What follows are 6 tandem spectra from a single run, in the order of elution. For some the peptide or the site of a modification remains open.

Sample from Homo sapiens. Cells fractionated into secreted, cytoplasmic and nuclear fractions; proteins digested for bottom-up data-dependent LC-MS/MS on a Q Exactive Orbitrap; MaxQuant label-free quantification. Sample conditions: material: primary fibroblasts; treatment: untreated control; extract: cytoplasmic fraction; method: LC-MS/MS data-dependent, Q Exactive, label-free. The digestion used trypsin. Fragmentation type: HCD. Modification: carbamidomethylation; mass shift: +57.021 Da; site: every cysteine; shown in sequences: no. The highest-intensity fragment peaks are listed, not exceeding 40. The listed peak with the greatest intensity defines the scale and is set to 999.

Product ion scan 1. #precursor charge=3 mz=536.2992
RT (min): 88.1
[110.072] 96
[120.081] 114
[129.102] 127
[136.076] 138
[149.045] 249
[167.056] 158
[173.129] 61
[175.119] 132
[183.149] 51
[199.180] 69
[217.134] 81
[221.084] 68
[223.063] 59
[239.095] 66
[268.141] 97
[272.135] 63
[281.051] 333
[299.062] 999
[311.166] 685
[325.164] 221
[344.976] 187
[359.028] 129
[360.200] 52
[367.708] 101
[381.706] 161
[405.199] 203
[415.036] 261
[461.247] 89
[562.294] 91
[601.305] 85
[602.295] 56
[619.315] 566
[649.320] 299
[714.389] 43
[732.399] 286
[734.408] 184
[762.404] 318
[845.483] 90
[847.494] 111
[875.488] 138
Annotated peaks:
y1 175.119
y3 360.200
y4 461.247
y5 562.294
y6 619.315
y7 732.399
y8 845.483
b2 268.141
b3 405.199
b5 649.320
b5²⁺ 325.164
b6 762.404
b6²⁺ 381.706
b7 875.488
y2-NH3 272.135
y6-H2O 601.305
y6-NH3 602.295
y7-H2O 714.389
a6 734.408
a7 847.494
H immonium 110.072
F immonium 120.081
Assignment: (-17.03)-QRHPFLLLGTTANR - 99%
Formula: C72H115N23O19; Calculated mass: 1605.8740 Da

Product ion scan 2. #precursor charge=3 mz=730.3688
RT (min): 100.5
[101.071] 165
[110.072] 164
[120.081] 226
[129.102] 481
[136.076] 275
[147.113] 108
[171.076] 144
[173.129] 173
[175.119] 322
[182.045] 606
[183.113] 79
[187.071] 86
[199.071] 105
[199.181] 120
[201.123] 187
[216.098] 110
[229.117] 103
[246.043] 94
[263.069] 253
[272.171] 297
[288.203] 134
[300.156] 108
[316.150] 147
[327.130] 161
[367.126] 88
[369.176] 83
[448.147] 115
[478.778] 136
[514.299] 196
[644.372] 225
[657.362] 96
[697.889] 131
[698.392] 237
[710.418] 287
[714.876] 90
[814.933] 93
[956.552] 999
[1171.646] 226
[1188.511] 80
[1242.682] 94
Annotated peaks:
y1 175.119
y6 644.372
y9 956.552
y9²⁺ 478.778
y11 1171.646
y12 1242.682
y13²⁺ 657.362
y14²⁺ 714.876
y16²⁺ 814.933
b2 263.069
b4 448.147
b2-CH4SO 199.071
b3-CH4SO 327.130
internal LDA 300.156
internal SLD 316.150
Q immonium 101.071
Assignment: DM(+15.99)QGLSLDAASQPSKGGLLER - 99%
Formula: C90H153N27O34S; Calculated mass: 2188.0794 Da

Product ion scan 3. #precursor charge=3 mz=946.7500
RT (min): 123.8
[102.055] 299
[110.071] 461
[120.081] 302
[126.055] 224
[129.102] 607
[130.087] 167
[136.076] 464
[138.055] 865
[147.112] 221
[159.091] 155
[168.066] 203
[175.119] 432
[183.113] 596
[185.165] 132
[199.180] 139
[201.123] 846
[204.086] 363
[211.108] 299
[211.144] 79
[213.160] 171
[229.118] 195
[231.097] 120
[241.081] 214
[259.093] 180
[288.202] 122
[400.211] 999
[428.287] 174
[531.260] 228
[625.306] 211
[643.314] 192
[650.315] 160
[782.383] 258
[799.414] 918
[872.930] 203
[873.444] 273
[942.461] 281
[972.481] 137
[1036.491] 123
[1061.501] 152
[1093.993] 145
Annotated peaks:
y1 175.119
y6 799.414
y6²⁺ 400.211
y8 1061.501
y8²⁺ 531.260
y14²⁺ 872.930
b2 229.118
y6-NH3 782.383
b2-H2O 211.108
a1 102.055
a2 201.123
internal LV-CO 185.165
internal LV 213.160
internal ET 231.097
internal EE-H2O 241.081
internal EE 259.093
internal PNQER 625.306
F immonium 120.081
Assignment: EVEETDEM(+15.99)DQVELVDFDPNQERR - 60%; else another sequence or form - 40%

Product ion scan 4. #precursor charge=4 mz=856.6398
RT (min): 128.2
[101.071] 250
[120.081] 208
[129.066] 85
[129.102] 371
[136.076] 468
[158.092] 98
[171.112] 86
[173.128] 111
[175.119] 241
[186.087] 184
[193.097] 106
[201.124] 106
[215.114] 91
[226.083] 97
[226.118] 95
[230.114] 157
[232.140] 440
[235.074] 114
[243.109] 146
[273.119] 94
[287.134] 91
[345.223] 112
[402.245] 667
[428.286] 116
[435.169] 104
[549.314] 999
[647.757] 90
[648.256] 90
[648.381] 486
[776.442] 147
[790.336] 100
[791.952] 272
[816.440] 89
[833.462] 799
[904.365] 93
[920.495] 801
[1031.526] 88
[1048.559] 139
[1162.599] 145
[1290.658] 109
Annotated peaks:
y1 175.119
y2 232.140
y3 345.223
y4 402.245
y5 549.314
y6 648.381
y7 776.442
y8 833.462
y9 920.495
y10 1048.559
y11 1162.599
y13 1290.658
b2 171.112
b7 790.336
y1-NH3 158.092
y2-NH3 215.114
y8-NH3 816.440
y10-NH3 1031.526
b12-H2O²⁺ 647.757
internal GA 129.066
internal SL-CO 173.128
internal QG 186.087
internal SL 201.124
internal TQ 230.114
internal SM(+15.99) 235.074
internal NQ 243.109
internal QSG 273.119
internal TQG 287.134
Q immonium 101.071
F immonium 120.081
Y immonium 136.076
b12-H2O²⁺ iso1 648.256
Assignment: LGTDKCDNSSM(+15.99)SLQMGYTQGANQSGQVFGLGR - 50%; else LGTDKCDNSSMSLQM(+15.99)GYTQGANQSGQVFGLGR - 40%
Localization is not certain.

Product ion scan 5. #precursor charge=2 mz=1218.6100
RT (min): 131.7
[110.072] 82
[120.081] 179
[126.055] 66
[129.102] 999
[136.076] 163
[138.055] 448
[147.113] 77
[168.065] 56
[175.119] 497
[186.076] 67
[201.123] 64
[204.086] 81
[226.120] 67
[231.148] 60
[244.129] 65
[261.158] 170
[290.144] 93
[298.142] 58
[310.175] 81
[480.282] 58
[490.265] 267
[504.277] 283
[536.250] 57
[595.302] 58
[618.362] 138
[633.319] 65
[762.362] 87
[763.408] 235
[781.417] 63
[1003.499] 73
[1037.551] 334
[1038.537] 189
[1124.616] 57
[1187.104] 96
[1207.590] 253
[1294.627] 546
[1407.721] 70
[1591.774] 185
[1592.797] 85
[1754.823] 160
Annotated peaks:
y1 175.119
y2 290.144
y4 504.277
y5 633.319
y6 762.362
y8 1003.499
y10 1207.590
y11 1294.627
y12 1407.721
b4 490.265
b5 618.362
b6 781.417
y10-H2O²⁺ 595.302
b6-H2O 763.408
internal IS 201.123
internal DK 244.129
F immonium 120.081
Y immonium 136.076
Assignment: KVFDKYM(+15.99)TISGFQIEETIDR - 99%
Formula: C109H170N26O35S; Calculated mass: 2435.2043 Da

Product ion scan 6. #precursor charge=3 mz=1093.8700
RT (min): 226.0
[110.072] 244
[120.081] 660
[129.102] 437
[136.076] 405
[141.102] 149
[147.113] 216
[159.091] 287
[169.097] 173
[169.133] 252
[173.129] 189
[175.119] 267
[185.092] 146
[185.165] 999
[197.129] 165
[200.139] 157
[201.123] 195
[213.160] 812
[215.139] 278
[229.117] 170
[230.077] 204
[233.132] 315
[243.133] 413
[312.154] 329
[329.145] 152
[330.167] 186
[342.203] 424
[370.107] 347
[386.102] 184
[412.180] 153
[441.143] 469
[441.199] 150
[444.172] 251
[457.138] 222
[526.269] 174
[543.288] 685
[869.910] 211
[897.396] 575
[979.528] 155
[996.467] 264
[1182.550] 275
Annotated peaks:
y1 147.113
y5 543.288
y8 897.396
y9 996.467
y10 1182.550
y16²⁺ 869.910
b2 213.160
b3 342.203
y1-H2O 129.102
y7-NH3²⁺ 412.180
a2 185.165
internal LS-CO 173.129
internal PS 185.092
internal TL-H2O 197.129
internal LS 201.123
internal TL 215.139
internal LD 229.117
internal DN 230.077
internal LE 243.133
internal LDT-H2O 312.154
internal VDN 329.145
internal LDT 330.167
internal PSSGD 444.172
H immonium 110.072
W immonium 159.091
Assignment: VLELDTLVDNLSIDPSSGDIWVGCHPNGQK as its M+1 isotope - 65%; else VLELDTLVDN(+0.98)LSIDPSSGDIWVGCHPNGQK - 25%
The 1 Da shift has two readings: isotope or deamidation.